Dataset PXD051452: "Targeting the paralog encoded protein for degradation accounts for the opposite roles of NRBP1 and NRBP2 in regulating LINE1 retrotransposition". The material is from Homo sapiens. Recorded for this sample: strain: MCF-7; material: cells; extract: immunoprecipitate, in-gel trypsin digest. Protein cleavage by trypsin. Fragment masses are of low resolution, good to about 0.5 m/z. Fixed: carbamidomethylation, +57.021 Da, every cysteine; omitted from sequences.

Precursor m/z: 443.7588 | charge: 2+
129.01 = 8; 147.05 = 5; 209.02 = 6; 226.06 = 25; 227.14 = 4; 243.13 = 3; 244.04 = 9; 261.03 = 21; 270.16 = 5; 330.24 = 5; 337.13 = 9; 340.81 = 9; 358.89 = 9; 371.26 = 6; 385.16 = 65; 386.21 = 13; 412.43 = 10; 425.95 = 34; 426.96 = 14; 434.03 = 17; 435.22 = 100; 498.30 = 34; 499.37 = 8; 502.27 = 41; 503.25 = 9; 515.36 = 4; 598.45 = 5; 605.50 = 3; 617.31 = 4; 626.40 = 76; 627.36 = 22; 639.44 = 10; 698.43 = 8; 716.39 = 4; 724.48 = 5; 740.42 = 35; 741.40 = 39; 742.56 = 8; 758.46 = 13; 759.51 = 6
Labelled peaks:
- 147.05: y1+
- 261.03: y2+
- 502.27: y4+
- 617.31: y5+
- 270.16: b2+
- 385.16: b3+
- 498.30: b4+
- 626.40: b5+
- 740.42: b6+
- 243.13: y2-H2O+
- 244.04: y2-NH3+
- 371.26: y3-H2O+
- 598.45: a5+
- 129.01: a1+ or y1-H2O+
- 435.22: p-H2O++
- 386.21: b3+ iso1
- 499.37: b4+ iso1
- 503.25: y4+ iso1
- 627.36: b5+ iso1
Candidate: RLDIQNK, medium
Observed mass: 885.503 Da